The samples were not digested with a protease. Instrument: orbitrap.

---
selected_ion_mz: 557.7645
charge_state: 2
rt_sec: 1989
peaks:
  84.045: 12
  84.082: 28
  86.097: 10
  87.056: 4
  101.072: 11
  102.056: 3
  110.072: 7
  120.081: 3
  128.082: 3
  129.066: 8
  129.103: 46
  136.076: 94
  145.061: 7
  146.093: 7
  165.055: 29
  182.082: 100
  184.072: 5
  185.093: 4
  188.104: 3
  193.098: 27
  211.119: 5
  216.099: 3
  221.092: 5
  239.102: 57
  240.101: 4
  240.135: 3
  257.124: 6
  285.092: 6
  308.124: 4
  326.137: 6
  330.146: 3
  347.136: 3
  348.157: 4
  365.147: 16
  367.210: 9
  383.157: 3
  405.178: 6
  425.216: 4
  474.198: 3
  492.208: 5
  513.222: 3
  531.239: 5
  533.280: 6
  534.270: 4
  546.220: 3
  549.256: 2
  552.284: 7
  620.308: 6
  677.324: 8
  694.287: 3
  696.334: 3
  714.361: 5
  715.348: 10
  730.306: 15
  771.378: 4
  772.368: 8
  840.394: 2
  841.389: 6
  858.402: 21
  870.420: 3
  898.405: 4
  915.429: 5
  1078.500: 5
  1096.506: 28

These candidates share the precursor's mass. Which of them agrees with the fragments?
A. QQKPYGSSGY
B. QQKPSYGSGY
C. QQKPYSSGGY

B (QQKPSYGSGY).

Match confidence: confident
Fragment matches: 84.045 -> imm Q-NH3 | 84.082 -> imm K-NH3 | 101.072 -> a1 | 136.076 -> imm Y | 145.061 -> int GS | 182.082 -> y1 | 185.093 -> int PS | 221.092 -> y2-H2O | 239.102 -> y2 | 240.101 -> b2-NH3 | 257.124 -> b2 | 308.124 -> y3-H2O | 326.137 -> y3 | 330.146 -> int PSY-H2O | 348.157 -> int PSY | 365.147 -> y4-H2O | 367.210 -> b3-H2O | 383.157 -> y4 | 405.178 -> int PSYG | 492.208 -> int PSYGS | 546.220 -> y5 | 552.284 -> b5-NH3 | 714.361 -> b6-H2O | 715.348 -> b6-NH3 | 730.306 -> y7 | 771.378 -> b7-H2O | 772.368 -> b7-NH3 | 840.394 -> y8-H2O | 858.402 -> y8 | 915.429 -> b9-H2O